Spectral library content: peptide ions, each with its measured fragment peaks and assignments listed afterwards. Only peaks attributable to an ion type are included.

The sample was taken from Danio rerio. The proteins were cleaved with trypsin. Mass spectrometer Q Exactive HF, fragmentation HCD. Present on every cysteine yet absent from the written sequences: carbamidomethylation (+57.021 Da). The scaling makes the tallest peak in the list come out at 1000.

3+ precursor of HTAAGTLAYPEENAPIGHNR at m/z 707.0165
175.119	91 <y1>
199.108	116 <PE-28 internal>
227.102	266 <PE internal>
239.114	299 <b2>
317.668	132 <b7-18^2>
326.675	113 <b7^2>
347.193	213 <y6^2>
356.144	210 <PEE internal>
470.186	148 <PEEN internal>
483.243	241 <y4>
521.247	109 <b6-18>
539.262	90 <b6>
541.229	161 <PEENA internal>
608.797	114 <y11-17^2>
617.305	789 <y11^2>
634.332	106 <b7-18>
652.341	250 <b7>
693.377	1000 <y6>
698.841	179 <y12^2>
701.008	167 <p-18^3>
705.365	287 <b8-18>
723.378	687 <b8>
764.417	217 <y7>
868.429	234 <b9-18>
878.456	273 <y8>
886.438	642 <b9>
1007.494	204 <y9>
1136.534	128 <y10>
1216.572	144 <y11-17>
1233.600	858 <y11>
1396.662	94 <y12>
Chance of being right: 0.99

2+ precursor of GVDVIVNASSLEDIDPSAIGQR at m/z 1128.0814
175.119	107 <y1>
272.124	169 <b3>
360.199	293 <y3>
371.191	288 <b4>
484.274	242 <b5>
728.406	762 <y7>
751.392	125 <b8-17>
843.431	313 <y8>
1071.538	202 <y10>
1200.577	145 <y11>
1400.707	139 <y13>
1487.752	1000 <y14>
1672.805	327 <y16>
1771.889	245 <y17>
Chance of being right: 0.99